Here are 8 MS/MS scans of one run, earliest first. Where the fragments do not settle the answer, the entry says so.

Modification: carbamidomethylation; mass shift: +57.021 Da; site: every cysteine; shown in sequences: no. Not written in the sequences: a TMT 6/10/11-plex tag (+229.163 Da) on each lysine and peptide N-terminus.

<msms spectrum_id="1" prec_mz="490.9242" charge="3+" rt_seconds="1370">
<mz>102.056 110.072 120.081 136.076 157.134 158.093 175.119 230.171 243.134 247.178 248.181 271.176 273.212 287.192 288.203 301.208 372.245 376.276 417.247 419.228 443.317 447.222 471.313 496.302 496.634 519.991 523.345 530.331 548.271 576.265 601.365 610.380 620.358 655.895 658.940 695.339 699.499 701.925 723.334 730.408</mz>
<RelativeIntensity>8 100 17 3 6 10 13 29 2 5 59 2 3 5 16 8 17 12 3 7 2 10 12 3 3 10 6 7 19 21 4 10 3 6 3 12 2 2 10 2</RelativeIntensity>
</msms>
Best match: GCEFHSFK picked at isotope +1, probability 99%
Calculated mass: 1468.7539 Da; Measured neutral mass: 1469.751 Da (M+1 peak); Order taken from the database: none
Identified fragments:
  102.056 immonium E
  110.072 immonium H
  120.081 immonium F
  230.171 intact tag
  287.192 b1
  376.276 y1
  419.228 a2
  447.222 b2
  523.345 y2
  548.271 a3
  576.265 b3
  610.380 y3
  695.339 a4
  723.334 b4
  730.408 y4-NH3

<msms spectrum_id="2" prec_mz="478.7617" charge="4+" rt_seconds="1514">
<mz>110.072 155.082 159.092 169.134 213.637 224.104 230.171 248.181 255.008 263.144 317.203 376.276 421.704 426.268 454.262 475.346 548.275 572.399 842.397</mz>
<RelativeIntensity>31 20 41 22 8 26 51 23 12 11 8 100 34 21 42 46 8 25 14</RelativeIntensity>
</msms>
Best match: SHWSDLSPGSGPVK, probability 90%
Calculated mass: 1911.0256 Da; Mass error: -4.1 ppm; Taxon: Danio rerio; Measured neutral mass: 1911.018 Da; Order taken from the database: W3-D5, L6-G11
Identified fragments:
  110.072 immonium H
  155.082 internal PG
  159.092 immonium W
  230.171 intact tag
  317.203 b1
  376.276 y1
  421.704 b5^2
  426.268 a2
  454.262 b2
  475.346 y2
  572.399 y3
  842.397 b5

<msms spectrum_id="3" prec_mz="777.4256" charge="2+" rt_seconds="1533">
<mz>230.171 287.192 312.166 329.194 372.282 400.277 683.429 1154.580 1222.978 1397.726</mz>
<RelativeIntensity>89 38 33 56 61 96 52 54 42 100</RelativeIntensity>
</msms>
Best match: GLP[Oxidation]GIP[Oxidation]GSVGEPGR, probability 40%
Measured neutral mass: 1552.837 Da
Identified fragments:
  230.171 intact tag
  287.192 b1
  312.166 y3-NH3
  329.194 y3
  372.282 a2
  400.277 b2
  683.429 b5
  1154.580 y12

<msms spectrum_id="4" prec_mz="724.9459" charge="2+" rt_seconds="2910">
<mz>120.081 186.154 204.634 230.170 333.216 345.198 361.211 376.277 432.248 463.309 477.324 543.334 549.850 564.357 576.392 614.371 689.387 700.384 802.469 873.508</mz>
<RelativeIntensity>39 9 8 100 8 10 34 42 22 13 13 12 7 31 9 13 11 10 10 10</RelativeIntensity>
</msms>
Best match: MALGSIAVTK, probability 99%
Calculated mass: 1447.8838 Da; Mass error: -4.5 ppm; Taxon: Danio rerio; Measured neutral mass: 1447.877 Da; Order taken from the database: L3-S5
Identified fragments:
  230.170 intact tag
  333.216 a1
  361.211 b1
  376.277 y1
  432.248 b2
  477.324 y2
  576.392 y3
  689.387 b5
  802.469 b6
  873.508 b7

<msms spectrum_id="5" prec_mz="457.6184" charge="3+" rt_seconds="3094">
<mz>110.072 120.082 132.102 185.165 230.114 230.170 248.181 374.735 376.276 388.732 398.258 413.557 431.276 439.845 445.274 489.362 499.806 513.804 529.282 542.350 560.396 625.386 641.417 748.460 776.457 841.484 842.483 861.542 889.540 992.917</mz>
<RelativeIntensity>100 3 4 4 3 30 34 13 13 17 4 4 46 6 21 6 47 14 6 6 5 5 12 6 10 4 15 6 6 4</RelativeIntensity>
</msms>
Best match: not identified
Measured neutral mass: 1369.833 Da

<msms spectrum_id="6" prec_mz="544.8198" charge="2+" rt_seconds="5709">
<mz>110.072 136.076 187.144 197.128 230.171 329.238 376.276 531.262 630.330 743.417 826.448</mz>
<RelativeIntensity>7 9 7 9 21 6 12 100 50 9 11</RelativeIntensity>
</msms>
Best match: EGDVLTLL, probability 70%
Measured neutral mass: 1087.625 Da
Identified fragments:
  230.171 intact tag
  531.262 b3
  630.330 b4
  743.417 b5
  826.448 b6-H2O

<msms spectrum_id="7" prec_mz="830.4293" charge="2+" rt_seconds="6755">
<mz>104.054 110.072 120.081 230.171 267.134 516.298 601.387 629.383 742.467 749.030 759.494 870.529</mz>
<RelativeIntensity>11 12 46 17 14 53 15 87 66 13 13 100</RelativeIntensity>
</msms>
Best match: GQTILQFMGTSTF, probability 90%
Calculated mass: 1658.8541 Da; Mass error: -6.0 ppm; Taxon: Danio rerio; Measured neutral mass: 1658.844 Da; Order taken from the database: G1-T3, F7-S11, T12-F13
Identified fragments:
  104.054 immonium M
  120.081 immonium F
  230.171 intact tag
  267.134 y2
  516.298 b3
  601.387 a4
  629.383 b4
  742.467 b5
  870.529 b6

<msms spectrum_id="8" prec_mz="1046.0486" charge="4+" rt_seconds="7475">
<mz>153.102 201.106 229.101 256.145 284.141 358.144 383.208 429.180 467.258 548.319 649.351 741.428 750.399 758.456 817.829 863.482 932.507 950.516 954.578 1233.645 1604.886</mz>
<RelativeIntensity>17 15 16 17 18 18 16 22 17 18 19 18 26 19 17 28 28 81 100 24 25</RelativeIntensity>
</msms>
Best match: NFGTTISPWVVPMEALMPFVEPNPVQDPVPLPYLR picked at isotope +1, probability 90%
Calculated mass: 4179.1780 Da; Taxon: Danio rerio; Measured neutral mass: 4180.165 Da (M+1 peak); Order taken from the database: N1-T4, P8-W9, V10-E21, P22-D27, P28-V29, P30-L31, P32-R35
Identified fragments:
  201.106 internal PM-CO
  229.101 internal PM
  256.145 internal PW-CO
  284.141 internal PW
  358.144 internal PME
  383.208 internal PWV
  429.180 internal PMEA
  548.319 y4
  649.351 b4
  741.428 y6-NH3
  750.399 b5
  758.456 y6
  863.482 b6
  932.507 b7-H2O
  950.516 b7
  954.578 y8
  1233.645 b9
  1604.886 y14

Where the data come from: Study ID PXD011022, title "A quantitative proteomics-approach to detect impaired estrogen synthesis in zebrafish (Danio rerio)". Derived from Danio rerio. Conditions of this sample: material: liver; time: 21 days exposure. The digestion used trypsin. Instrument for these spectra: Q Exactive.